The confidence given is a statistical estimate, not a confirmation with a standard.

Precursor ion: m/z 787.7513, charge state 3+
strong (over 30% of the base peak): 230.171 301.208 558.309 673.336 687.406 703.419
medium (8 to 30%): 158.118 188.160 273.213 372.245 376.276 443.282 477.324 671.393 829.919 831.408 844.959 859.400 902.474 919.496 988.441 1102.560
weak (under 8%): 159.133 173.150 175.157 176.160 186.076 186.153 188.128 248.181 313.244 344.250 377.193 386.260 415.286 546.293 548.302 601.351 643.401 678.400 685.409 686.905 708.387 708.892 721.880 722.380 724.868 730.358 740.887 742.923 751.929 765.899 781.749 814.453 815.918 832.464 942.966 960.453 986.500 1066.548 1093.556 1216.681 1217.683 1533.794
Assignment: [TMT6plex]-AAADDGEEPK[TMT6plex]SEPETK[TMT6plex]
Confidence: very strong, 99%
Explained intensity: 81%
From protein: DNA repair nuclease/redox regulator APEX1 (Apex1, P28352)
Protein positions: 8-23
Precursor neutral mass: 2360.232 Da
What each peak is: 376.276 = y1, 477.324 = y2, 703.419 = y4, 832.464 = y5, 919.496 = y6, 687.406 = y8 2+, 751.929 = y9 2+, 844.959 = y11 2+, 902.474 = y12 2+, 301.208 = b1, 372.245 = b2, 443.282 = b3, 558.309 = b4, 673.336 = b5, 730.358 = b6, 859.400 = b7, 988.441 = b8, 721.880 = b10 2+, 829.919 = b12 2+, 942.966 = b14 2+, 685.409 = y4-H2O, 814.453 = y5-H2O, 678.400 = y8-H2O 2+, 742.923 = y9-H2O 2+, 986.500 = y14-H2O 2+, 273.213 = a1, 344.250 = a2, 415.286 = a3, 831.408 = a7, 960.453 = a8, 781.749 = precursor-H2O 3+, 671.393 = int EPK[TMT6plex]S, 230.171 = cleaved tag, 722.380 = b10 2+ M+1

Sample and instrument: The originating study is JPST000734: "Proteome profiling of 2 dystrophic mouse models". The sample was taken from Mus musculus. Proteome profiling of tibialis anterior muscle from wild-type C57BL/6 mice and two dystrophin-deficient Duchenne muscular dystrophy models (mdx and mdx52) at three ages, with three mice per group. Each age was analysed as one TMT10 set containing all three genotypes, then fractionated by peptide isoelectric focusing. Cleavage enzyme: trypsin. Fragmentation by HCD; spectra measured on Q Exactive.